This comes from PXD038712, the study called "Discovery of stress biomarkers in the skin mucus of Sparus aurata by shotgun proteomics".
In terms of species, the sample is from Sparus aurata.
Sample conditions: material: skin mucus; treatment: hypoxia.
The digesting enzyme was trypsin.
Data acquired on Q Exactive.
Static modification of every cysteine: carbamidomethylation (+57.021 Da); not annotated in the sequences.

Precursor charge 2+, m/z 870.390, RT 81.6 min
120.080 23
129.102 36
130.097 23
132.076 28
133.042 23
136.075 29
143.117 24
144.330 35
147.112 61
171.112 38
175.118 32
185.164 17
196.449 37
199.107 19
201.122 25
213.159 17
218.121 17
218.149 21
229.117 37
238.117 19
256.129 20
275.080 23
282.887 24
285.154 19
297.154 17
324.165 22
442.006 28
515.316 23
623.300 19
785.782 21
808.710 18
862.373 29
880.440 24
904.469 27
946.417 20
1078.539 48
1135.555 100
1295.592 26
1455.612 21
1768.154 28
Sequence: GLNCCGPTGTVEEFAK - 99%
Formula: C72H114N20O26S2; Protein match: Tetraspanin (cd9a, A0A671VRD5); Organism: Sparus aurata; Measured neutral mass: 1738.765 Da
Annotated peaks:
120.080 23 F immonium
129.102 36 y1-H2O
130.097 23 ?
132.076 28 ?
133.042 23 C(cam) immonium
136.075 29 ?
143.117 24 a2
144.330 35 ?
147.112 61 y1
171.112 38 b2
175.118 32 ?
185.164 17 ?
196.449 37 ?
199.107 19 internal-PT
201.122 25 y2-NH3
213.159 17 ?
218.121 17 ?
218.149 21 y2
229.117 37 internal-VE
238.117 19 internal-GPT-H2O
256.129 20 internal-GPT
275.080 23 internal-NC
282.887 24 ?
285.154 19 b3
297.154 17 ?
324.165 22 ?
442.006 28 ?
515.316 23 ?
623.300 19 y5
785.782 21 ?
808.710 18 ?
862.373 29 ?
880.440 24 y8
904.469 27 ?
946.417 20 ?
1078.539 48 y10
1135.555 100 y11
1295.592 26 y12
1455.612 21 y13
1768.154 28 ?